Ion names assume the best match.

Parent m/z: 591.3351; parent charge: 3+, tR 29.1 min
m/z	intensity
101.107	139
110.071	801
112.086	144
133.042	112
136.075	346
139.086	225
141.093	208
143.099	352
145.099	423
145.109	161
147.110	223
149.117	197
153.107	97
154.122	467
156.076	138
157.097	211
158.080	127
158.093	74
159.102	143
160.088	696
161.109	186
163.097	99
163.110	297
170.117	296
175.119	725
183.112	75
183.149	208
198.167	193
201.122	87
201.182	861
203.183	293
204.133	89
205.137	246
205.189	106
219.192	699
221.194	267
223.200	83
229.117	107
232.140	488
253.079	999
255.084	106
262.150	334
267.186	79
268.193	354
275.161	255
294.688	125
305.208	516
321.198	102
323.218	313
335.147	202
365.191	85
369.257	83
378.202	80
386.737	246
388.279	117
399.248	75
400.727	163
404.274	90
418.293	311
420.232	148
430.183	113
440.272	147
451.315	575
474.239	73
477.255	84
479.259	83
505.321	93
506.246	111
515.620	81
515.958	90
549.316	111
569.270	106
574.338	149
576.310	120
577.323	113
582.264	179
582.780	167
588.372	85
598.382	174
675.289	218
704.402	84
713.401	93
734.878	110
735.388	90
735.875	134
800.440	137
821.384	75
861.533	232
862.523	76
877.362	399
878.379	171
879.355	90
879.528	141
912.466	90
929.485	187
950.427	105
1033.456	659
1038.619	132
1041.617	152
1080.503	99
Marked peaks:
  451.315 y1
  598.382 y2
  713.401 y3
  704.402 y6²⁺
  515.620 y7³⁺
  365.191 b3
  399.248 b4²⁺
  110.071 imm(H)
  305.208 cleaved tag
  515.958 y7³⁺ 13C
Candidate: LNHK[iTRAQ8plex]DFDFK[iTRAQ8plex] [moderate, 65%]

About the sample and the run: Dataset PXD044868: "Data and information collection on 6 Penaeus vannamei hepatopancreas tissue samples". The sample comes from Penaeus vannamei. Digestion enzyme: trypsin. Instrument for these spectra: Q Exactive HF.